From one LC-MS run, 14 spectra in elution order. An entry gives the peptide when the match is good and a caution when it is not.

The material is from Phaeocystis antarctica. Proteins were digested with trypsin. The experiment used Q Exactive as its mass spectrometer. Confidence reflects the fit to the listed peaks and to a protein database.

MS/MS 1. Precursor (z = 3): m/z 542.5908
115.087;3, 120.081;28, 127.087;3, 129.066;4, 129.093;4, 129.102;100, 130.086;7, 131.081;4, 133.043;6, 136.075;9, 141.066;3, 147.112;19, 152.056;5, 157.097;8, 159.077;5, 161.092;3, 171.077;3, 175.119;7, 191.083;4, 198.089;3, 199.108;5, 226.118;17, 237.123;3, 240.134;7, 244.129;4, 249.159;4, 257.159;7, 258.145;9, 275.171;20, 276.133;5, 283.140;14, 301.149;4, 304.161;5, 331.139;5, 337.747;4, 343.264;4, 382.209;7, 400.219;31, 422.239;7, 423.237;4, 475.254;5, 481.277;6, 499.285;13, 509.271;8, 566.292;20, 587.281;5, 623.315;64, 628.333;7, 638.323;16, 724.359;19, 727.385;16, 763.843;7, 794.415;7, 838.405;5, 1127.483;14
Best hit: VGDKVEC[Carbamidomethyl]NTGGSFQK
Estimated confidence: high
Formula: C67H108N20O25S; Share of listed intensity explained: 72%; Bond coverage: 13 of 14; Residues whose order the peaks leave open: D3-K4
Peaks accounted for:
immonium F 120.081
a2 129.102
y1-NH3 130.086
int. TG-CO 131.081
immonium C(cam) 133.043
int. TG-H2O 141.066
y1 147.112
b2 157.097
int. TG 159.077
a3 244.129
y2-H2O 257.159
y2-NH3 258.145
y2 275.171
int. FQ 276.133
int. GDK 301.149
b4-H2O 382.209
b4 400.219
y3 422.239
b5-H2O 481.277
b5 499.285
y4 509.271
y5 566.292
y6 623.315
b6 628.333
y7 724.359
y14^2 763.843
y8 838.405
y10 1127.483

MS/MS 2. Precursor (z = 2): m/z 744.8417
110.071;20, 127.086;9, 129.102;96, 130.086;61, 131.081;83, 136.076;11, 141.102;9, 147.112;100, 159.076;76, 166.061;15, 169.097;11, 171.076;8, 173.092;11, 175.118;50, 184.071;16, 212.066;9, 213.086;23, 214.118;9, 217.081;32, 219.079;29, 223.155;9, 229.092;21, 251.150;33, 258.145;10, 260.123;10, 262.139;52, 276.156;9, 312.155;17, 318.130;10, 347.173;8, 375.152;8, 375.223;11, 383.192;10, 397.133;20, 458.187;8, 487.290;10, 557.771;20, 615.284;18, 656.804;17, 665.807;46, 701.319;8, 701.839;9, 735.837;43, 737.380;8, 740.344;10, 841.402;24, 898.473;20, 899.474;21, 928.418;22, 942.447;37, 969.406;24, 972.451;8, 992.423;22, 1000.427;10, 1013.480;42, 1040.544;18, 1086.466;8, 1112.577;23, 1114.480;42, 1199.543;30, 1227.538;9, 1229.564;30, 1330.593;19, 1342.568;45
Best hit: no reliable match

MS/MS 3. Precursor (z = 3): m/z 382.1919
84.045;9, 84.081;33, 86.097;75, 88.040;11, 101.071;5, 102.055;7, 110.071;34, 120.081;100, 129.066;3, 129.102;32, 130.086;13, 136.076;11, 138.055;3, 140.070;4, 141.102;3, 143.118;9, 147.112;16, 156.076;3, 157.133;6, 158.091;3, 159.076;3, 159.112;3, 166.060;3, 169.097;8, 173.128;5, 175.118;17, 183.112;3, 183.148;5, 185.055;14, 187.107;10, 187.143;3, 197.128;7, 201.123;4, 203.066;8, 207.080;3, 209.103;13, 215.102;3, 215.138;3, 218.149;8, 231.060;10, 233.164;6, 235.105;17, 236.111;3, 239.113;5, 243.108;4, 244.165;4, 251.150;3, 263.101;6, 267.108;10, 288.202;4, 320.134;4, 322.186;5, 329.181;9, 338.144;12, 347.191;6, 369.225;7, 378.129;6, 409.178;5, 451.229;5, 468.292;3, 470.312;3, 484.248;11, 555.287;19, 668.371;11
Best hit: VDDFLAHEAK
Estimated confidence: medium
Peaks accounted for:
immonium E-H2O 84.045
immonium K-NH3 84.081
immonium L/I 86.097
immonium D 88.040
immonium E 102.055
immonium H 110.071
immonium F 120.081
y1-H2O 129.102
y1-NH3 130.086
y1 147.112
a2 187.107
y2-NH3 201.123
int. DD-CO 203.066
int. AH 209.103
b2 215.102
y2 218.149
int. DD 231.060
int. DF-CO 235.105
int. HE-CO 239.113
int. DF 263.101
int. HE 267.108
int. AHE-H2O 320.134
int. LAH 322.186
y3-H2O 329.181
int. AHE 338.144
y3 347.191
int. DDF 378.129
int. LAHE 451.229
y4 484.248
y5 555.287
y6 668.371

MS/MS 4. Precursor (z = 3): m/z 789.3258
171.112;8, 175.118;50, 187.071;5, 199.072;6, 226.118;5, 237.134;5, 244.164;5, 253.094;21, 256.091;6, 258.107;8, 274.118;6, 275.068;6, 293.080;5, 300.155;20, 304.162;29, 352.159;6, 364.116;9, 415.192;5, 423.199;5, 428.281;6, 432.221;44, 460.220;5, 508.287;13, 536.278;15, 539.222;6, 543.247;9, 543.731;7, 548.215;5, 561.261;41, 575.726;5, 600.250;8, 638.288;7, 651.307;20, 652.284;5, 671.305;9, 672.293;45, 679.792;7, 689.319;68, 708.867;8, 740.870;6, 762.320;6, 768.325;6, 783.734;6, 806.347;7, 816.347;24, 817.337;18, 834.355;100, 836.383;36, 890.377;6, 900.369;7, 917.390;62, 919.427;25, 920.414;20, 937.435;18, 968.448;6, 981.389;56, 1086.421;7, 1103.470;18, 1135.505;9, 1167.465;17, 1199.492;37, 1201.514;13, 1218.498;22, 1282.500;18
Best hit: IGEVHDGGATM[Oxidation]DWM[Dioxidation]EQEQER
Estimated confidence: fairly high
Formula: C95H144N28O39S2; Share of listed intensity explained: 61%; Bond coverage: 14 of 19; Residues whose order the peaks leave open: I1-G2, V4-H5, G7-A9, M14-E15
Peaks accounted for:
b2 171.112
y1 175.118
int. GE 187.071
int. VH 237.134
int. HD 253.094
int. EQ 258.107
int. M[Dioxidation]E-H2O 275.068
int. M[Dioxidation]E 293.080
b3 300.155
y2 304.162
int. VHD 352.159
int. TM[Oxidation]D 364.116
y3-NH3 415.192
int. GEVH 423.199
y3 432.221
b10-H2O^2 460.220
a5 508.287
b5 536.278
y4-H2O 543.247
y4 561.261
y8-NH3^2 575.726
b12^2 600.250
b6 651.307
y5-H2O 671.305
y5-NH3 672.293
y5 689.319
b9 836.383
b10-H2O 919.427
b10 937.435
y7 981.389
y8 1167.465
b12 1199.492
y9 1282.500

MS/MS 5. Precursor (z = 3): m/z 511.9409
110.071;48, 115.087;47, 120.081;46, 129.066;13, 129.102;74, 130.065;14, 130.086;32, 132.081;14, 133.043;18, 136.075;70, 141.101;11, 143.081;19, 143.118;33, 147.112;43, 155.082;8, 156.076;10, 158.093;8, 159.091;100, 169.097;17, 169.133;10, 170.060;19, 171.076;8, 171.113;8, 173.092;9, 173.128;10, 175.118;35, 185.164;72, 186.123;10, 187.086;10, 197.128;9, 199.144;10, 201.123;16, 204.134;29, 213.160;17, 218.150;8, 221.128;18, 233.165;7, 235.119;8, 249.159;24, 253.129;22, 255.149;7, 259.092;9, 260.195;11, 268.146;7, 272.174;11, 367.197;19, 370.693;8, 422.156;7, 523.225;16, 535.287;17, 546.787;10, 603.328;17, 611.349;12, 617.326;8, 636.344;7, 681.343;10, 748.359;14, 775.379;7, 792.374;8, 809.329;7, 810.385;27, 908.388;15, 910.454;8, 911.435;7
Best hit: AAWLAK[Methyl]QDTPAYGK
Estimated confidence: low
Close rivals: AAWLAKQD[Methyl]TPAYGK [low]
Localization is not certain.
Peaks accounted for for the leading candidate:
a2 115.087
y1-H2O 129.102
y1-NH3 130.086
immonium Y 136.075
b2 143.081
y1 147.112
immonium W 159.091
y2-H2O 186.123
y2 204.134
y5^2 268.146
y3 367.197
y5 535.287
y10^2 546.787
y11^2 603.328

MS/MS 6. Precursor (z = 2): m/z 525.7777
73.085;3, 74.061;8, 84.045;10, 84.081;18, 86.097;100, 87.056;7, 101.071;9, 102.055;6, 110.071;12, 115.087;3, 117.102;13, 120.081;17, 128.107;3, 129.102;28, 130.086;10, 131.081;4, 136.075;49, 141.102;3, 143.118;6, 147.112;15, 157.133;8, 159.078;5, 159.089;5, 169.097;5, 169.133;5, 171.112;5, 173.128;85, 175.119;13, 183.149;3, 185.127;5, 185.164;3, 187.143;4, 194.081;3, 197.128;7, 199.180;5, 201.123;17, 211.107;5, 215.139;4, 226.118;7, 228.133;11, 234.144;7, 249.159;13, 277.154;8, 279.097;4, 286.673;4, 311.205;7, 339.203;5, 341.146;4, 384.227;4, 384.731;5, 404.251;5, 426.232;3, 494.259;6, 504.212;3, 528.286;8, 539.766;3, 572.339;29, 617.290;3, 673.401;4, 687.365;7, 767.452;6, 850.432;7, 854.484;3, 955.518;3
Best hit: SLYDPAGISK
Estimated confidence: high
Formula: C47H75N11O16; Share of listed intensity explained: 65%; Bond coverage: 6 of 9; Residues whose order the peaks leave open: S1-L2, P5-A6, G7-I8
Peaks accounted for:
immonium K-NH3 84.081
immonium L/I 86.097
y1-H2O 129.102
y1-NH3 130.086
immonium Y 136.075
int. PA-CO 141.102
int. GI-CO 143.118
y1 147.112
int. PA 169.097
int. GI 171.112
a2 173.128
b2 201.123
int. PAG 226.118
y2 234.144
int. LY-CO 249.159
int. LY 277.154
int. YD 279.097
y6^2 286.673
int. PAGI 339.203
int. DPAG 341.146
y4 404.251
int. PAGIS 426.232
y6 572.339
y7 687.365
y8 850.432

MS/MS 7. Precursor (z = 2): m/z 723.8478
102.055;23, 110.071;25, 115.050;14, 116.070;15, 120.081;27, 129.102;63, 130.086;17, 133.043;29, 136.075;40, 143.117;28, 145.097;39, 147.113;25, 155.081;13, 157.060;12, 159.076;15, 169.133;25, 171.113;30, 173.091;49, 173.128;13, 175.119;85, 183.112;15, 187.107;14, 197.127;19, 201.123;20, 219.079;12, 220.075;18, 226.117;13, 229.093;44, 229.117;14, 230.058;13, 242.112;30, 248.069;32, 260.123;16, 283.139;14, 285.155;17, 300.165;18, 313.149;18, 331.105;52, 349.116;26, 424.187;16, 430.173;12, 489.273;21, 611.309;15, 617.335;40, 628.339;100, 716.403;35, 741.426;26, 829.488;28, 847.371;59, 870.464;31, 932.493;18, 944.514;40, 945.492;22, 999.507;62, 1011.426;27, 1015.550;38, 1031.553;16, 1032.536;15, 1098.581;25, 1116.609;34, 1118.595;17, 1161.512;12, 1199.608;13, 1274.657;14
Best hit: no confident match

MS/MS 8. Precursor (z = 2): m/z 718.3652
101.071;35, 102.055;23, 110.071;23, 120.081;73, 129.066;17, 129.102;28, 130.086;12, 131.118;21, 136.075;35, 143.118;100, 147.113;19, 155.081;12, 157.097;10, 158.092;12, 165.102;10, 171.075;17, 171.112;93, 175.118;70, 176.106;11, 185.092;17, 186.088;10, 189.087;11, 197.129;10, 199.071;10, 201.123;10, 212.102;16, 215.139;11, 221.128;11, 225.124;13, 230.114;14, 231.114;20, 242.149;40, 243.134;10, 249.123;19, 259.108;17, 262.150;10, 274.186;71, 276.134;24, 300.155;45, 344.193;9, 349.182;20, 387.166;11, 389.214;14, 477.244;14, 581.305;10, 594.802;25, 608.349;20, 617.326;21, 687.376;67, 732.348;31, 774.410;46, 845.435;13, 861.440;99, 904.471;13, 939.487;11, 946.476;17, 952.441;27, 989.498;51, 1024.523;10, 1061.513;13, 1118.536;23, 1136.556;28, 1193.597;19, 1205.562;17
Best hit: LQLQGQADFTGTR isolated at M+1
Estimated confidence: very low
Peaks accounted for:
immonium Q 101.071
immonium F 120.081
y1-NH3 158.092
y1 175.118
b2-NH3 225.124
b2 242.149
y5 581.305
y9 952.441
y11 1193.597

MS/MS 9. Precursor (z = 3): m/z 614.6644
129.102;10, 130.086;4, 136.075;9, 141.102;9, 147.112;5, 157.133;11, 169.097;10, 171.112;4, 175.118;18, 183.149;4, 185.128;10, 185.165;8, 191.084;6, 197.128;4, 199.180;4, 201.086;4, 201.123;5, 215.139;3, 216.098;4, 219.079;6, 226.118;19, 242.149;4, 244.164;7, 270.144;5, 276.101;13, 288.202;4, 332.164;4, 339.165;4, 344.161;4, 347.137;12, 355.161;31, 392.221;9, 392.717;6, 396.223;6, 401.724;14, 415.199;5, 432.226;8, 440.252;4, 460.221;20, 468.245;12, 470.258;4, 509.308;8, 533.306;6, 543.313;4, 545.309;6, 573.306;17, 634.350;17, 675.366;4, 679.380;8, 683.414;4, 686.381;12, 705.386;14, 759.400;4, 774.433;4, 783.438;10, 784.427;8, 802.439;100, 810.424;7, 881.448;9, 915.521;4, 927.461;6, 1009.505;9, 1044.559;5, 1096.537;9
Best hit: AIANQQVEGFPPATELR isolated at M+1
Estimated confidence: low
Peaks accounted for:
a2 157.133
y1 175.118
b2 185.128
y2 288.202
y7^2 392.221
y6 686.381
y7 783.438

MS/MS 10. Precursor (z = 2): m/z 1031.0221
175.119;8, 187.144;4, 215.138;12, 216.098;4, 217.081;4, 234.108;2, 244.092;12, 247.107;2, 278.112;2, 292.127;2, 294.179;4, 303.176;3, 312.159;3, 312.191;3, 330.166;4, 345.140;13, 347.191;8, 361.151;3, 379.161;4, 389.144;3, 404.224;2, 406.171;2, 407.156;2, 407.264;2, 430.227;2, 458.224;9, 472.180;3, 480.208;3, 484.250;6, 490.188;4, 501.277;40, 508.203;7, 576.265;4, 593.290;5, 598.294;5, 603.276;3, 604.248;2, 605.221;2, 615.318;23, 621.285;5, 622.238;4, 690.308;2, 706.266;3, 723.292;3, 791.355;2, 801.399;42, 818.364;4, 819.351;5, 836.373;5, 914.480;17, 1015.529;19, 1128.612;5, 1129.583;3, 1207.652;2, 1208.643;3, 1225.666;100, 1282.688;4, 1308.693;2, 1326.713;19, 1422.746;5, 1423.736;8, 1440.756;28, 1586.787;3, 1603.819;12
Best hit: SC[Carbamidomethyl]LIYFLPC[Carbamidomethyl]IEVYLNR isolated at M+1
Estimated confidence: very low
Peaks accounted for:
y1 175.119
b3 361.151
y11 1423.736
y12 1586.787

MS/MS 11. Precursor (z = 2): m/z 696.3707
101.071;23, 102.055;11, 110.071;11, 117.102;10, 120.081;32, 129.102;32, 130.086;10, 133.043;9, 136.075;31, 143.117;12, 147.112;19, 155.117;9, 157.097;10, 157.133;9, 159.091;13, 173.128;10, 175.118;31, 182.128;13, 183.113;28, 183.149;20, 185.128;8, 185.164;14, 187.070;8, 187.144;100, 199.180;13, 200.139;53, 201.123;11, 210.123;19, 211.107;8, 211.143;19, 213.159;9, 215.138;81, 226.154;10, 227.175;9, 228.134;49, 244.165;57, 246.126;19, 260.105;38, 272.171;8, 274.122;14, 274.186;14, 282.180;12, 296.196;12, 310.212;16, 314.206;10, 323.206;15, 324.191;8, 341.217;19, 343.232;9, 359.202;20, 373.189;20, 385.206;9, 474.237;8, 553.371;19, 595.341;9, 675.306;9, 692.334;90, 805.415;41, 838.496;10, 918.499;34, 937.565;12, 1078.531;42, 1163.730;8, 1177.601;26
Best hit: GVAINFLTADDVR isolated at M+1
Estimated confidence: low
Peaks accounted for:
immonium F 120.081
a2 129.102
b2 157.097
y1 175.118
a3 200.139
b3-H2O 210.123
b3 228.134
y2 274.186
b4-H2O 323.206
b4 341.217

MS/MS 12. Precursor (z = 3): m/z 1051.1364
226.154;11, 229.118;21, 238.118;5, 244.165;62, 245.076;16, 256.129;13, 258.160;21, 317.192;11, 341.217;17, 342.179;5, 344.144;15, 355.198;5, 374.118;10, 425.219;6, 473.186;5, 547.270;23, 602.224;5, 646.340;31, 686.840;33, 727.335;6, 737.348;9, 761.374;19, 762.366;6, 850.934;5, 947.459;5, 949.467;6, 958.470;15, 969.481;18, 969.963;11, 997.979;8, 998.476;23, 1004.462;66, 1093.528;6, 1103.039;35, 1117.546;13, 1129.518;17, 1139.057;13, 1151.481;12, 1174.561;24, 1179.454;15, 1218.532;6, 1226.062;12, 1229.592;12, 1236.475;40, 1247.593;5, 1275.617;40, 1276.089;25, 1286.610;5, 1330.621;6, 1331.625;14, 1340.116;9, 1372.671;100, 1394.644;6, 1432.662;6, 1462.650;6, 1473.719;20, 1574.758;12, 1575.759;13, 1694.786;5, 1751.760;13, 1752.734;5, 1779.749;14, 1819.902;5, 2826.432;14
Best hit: unidentified

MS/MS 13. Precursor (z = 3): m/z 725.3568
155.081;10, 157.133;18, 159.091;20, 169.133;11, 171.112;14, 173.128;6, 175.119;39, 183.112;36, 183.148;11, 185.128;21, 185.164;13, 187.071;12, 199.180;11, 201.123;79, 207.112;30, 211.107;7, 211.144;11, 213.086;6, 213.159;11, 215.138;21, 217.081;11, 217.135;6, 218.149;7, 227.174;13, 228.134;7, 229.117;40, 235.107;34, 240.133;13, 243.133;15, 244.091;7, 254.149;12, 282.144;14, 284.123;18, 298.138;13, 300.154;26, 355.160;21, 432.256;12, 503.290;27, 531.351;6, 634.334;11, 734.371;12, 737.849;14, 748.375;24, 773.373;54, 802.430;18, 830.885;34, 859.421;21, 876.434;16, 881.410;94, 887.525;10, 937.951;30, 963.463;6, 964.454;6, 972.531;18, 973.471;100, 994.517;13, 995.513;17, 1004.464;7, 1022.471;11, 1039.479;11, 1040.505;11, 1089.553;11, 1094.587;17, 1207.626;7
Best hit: unassigned

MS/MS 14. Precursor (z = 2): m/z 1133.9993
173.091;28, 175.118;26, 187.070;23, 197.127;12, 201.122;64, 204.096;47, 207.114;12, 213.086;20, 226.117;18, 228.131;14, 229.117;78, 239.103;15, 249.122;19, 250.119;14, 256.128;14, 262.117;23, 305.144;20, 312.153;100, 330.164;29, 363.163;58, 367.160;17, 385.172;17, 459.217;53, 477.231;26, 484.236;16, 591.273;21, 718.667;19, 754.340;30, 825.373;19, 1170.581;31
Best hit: DITFNYASTDTADFVETATAN
Estimated confidence: fairly high
Formula: C98H143N23O39; Share of listed intensity explained: 72%; Bond coverage: 8 of 20; Residues whose order the peaks leave open: D1-I2, S8-A18, A20-N21
Peaks accounted for:
int. TA 173.091
y2-NH3 187.070
a2 201.122
y2 204.096
b2 229.117
int. TF 249.122
int. FN 262.117
y3 305.144
b3-H2O 312.153
b3 330.164
int. TFN 363.163
b4-H2O 459.217
b4 477.231
b5 591.273
b6 754.340
b7 825.373